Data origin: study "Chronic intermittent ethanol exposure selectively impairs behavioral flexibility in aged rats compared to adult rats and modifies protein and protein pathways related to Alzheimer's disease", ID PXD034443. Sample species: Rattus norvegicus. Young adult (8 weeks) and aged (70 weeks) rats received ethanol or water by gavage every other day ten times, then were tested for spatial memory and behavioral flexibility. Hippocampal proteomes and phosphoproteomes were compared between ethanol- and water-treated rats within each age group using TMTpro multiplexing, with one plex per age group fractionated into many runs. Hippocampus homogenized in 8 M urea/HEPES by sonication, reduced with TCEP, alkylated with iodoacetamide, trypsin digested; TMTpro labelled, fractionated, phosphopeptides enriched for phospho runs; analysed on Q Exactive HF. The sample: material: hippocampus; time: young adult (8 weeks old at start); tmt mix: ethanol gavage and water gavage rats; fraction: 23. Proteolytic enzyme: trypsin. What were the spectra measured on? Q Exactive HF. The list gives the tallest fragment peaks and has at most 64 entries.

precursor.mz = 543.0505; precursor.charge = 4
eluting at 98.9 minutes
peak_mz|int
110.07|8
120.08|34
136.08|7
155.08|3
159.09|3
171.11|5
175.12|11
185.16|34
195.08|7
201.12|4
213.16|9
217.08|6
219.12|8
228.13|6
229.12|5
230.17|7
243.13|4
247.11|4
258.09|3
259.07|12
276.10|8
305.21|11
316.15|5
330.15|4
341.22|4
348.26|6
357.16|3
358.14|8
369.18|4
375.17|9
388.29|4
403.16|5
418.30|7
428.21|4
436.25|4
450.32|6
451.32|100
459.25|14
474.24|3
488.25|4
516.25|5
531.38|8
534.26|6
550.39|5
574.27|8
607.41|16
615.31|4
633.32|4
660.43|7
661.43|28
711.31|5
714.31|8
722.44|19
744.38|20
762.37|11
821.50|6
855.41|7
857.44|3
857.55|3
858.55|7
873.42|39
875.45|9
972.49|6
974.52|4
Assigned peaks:
y1 +K(+304.21)	451.32
y2 +V	550.39
y3 +G	607.41
y4 +D	722.44
y5 +V	821.50
b2 +LG	171.11
b5 +FSE	534.26
b6 +V	633.32
b7 +E	762.37
b8 +L	875.45
b9 +V	974.52
b5-18	516.25
b6-18	615.31
b8-18	857.44
int SEV	316.15
int LVQ	341.22
int VQM(+15.99)	375.17
int VQM(+15.99)V	474.24
int LVQM(+15.99)	488.25
Imm-F	120.08
cleaved tag	305.21
Candidate peptides:
1) LGFSEVELVQM(+15.99)VVDGVK(+304.21) - 99%
Modified residues: oxidation on M11 and a TMTpro tag on K17; Molecular formula: C91[13C]7H162N20[15N]2O30S; Mass error: +0.3 ppm; Cleavages seen: 11 of 16; Protein: Creatine kinase B-type (Ckb, P07335); Position in protein: 342-358; Taxon: Rattus norvegicus; Measured neutral mass: 2168.173 Da